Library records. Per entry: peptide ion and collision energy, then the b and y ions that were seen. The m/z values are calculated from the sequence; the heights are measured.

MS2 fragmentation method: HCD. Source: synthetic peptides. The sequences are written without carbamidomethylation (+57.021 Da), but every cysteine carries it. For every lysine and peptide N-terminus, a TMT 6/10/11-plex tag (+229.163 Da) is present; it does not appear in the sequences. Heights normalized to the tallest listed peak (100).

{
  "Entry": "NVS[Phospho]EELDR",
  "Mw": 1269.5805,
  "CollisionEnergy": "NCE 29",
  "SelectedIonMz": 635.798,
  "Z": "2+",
  "masses": [175.119,290.146,344.213,403.230,443.282,532.273,661.315,868.365,981.449,1096.476],
  "heights": [100,11,19,26,13,20,25,11,4,13],
  "label": ["y1","y2","b1","y3","b2","y4","y5","b5","b6","b7"]
}

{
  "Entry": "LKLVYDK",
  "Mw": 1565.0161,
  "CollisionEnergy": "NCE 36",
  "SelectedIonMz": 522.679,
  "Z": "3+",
  "masses": [343.254,350.760,376.276,407.302,456.836,491.303,538.368,595.881,612.392,654.366,700.512,753.434,813.596,866.518,912.665,1075.728,1190.755],
  "heights": [24,55,96,94,100,33,21,83,43,91,6,36,7,24,8,3,6],
  "label": ["b1","b2^2","y1","b3^2","b4^2","y2","b5^2","b6^2","y6^2","y3","b2","y4","b3","y5","b4","b5","b6"]
}

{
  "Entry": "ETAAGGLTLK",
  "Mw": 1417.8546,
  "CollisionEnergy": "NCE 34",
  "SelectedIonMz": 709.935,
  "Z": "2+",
  "masses": [359.213,376.276,460.260,489.360,531.298,590.407,602.335,659.356,703.492,716.378,760.513,817.534,829.462,888.572,930.509,959.609,1043.593,1060.656],
  "heights": [99,100,54,40,68,52,65,28,15,40,25,58,40,42,32,26,17,42],
  "label": ["b1","y1","b2","y2","b3","y3","b4","b5","y4","b6","y5","y6","b7","y7","b8","y8","b9","y9"]
}

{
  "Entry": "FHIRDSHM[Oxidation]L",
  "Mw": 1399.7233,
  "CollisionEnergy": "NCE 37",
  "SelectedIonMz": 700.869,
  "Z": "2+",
  "masses": [279.137,377.239,392.245,416.196,449.758,493.274,503.228,514.298,561.804,627.382,635.322,774.356,783.483,887.440,898.510,985.542,1024.499,1122.601],
  "heights": [10,49,10,7,57,14,6,33,100,10,23,4,6,4,24,5,10,6],
  "label": ["y2","b1","b4^2","y3","b5^2","b6^2","y4","b2","b7^2","b3","b8^2","y6","b4","y7","b5","b6","y8","b7"]
}

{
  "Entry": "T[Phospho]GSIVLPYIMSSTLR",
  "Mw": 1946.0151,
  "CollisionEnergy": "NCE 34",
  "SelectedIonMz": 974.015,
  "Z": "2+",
  "masses": [175.119,288.203,389.251,411.184,468.206,476.283,555.238,563.315,668.322,694.355,767.390,807.439,880.474,1067.555,1140.590,1180.639,1279.708,1392.792,1479.824,1536.845],
  "heights": [34,8,5,51,8,4,13,10,11,15,33,7,65,100,6,44,36,20,9,45],
  "label": ["y1","y2","y3","b1","b2","y4","b3","y5","b4","y6","b5","y7","b6","y9","b8","y10","y11","y12","y13","y14"]
}

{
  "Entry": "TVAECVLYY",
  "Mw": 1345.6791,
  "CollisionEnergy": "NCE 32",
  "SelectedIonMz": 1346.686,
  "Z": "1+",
  "masses": [331.218,345.145,430.286,501.323,630.366,790.397,889.465,1002.549,1165.612],
  "heights": [20,1,28,29,47,100,82,67,16],
  "label": ["b1","y2","b2","b3","b4","b5","b6","b7","b8"]
}

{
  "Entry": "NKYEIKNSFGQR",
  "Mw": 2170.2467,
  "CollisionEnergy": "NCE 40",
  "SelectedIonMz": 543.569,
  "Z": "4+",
  "masses": [175.119,303.178,344.213,351.239,360.199,432.771,488.645,497.292,507.267,526.659,533.304,553.834,555.669,589.846,594.299,604.692,610.021,623.699,654.367,666.386,708.342,735.899,993.577],
  "heights": [79,4,13,18,10,11,17,44,8,23,13,11,18,11,100,8,7,10,8,35,8,11,4],
  "label": ["y1","y2","b1","b2^2","y3","b3^2","b6^3","b4^2","y4","b7^3","y7^2","b5^2","b8^3","y8^2","y5","b9^3","y11^3","b10^3","y9^2","b11^3","y6","y10^2","b4"]
}

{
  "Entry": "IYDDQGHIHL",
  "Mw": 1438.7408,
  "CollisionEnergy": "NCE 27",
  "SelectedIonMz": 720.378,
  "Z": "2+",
  "masses": [269.161,343.254,382.245,506.318,519.304,529.759,576.325,586.301,621.345,654.830,704.384,736.371,819.411,864.430,921.452,934.438,1058.510,1097.501,1171.594],
  "heights": [95,6,15,2,2,45,3,32,14,100,14,31,8,4,9,1,32,5,44],
  "label": ["y2","b1","y3","b2","y4","b7^2","y5","b8^2","b3","b9^2","y6","b4","y7","b5","b6","y8","b7","y9","b8"]
}

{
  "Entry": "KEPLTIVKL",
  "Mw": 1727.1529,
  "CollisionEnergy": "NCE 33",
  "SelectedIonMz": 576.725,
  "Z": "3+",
  "masses": [294.218,358.739,407.265,463.807,489.360,514.331,570.873,571.373,587.428,588.428,620.407,701.512,716.471,802.560,915.644,1012.697,1027.655,1140.739,1141.739],
  "heights": [7,100,11,49,29,42,43,25,4,35,28,17,7,26,3,29,3,3,3],
  "label": ["b1^2","b2^2","b3^2","b4^2","y2","b5^2","b6^2","y8^2","b1","y3","b7^2","y4","b2","y5","y6","y7","b5","b6","y8"]
}

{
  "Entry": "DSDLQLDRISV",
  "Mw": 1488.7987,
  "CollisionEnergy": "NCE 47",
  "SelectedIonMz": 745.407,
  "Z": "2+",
  "masses": [118.086,205.118,345.197,432.229,474.303,547.256,573.312,586.809,589.330,660.340,702.414,788.399,830.473,901.483,943.557,1016.510,1145.616],
  "heights": [4,9,25,9,23,100,2,2,2,23,2,19,1,2,7,5,3],
  "label": ["y1","y2","b1","b2","y4","b3","y10^2","b8^2","y5","b4","y6","b5","y7","b6","y8","b7","y10"]
}

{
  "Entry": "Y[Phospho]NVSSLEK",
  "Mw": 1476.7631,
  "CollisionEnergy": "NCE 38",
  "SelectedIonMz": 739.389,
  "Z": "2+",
  "masses": [376.276,473.200,505.318,587.243,618.402,686.311,705.434,773.343,792.466,891.535,1005.578,1102.502],
  "heights": [100,25,33,44,16,26,22,13,45,14,20,27],
  "label": ["y1","b1","y2","b2","y3","b3","y4","b4","y5","y6","y7","b7"]
}

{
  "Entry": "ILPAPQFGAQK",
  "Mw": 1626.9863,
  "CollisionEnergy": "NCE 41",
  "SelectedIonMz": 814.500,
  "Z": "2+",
  "masses": [343.254,376.276,456.338,502.790,504.334,553.391,575.371,624.428,632.393,779.461,907.520,1004.573,1075.610,1172.662,1285.747],
  "heights": [100,24,50,3,17,6,10,13,23,24,4,30,5,10,2],
  "label": ["b1","y1","b2","y7^2","y2","b3","y3","b4","y4","y5","y6","y7","y8","y9","y10"]
}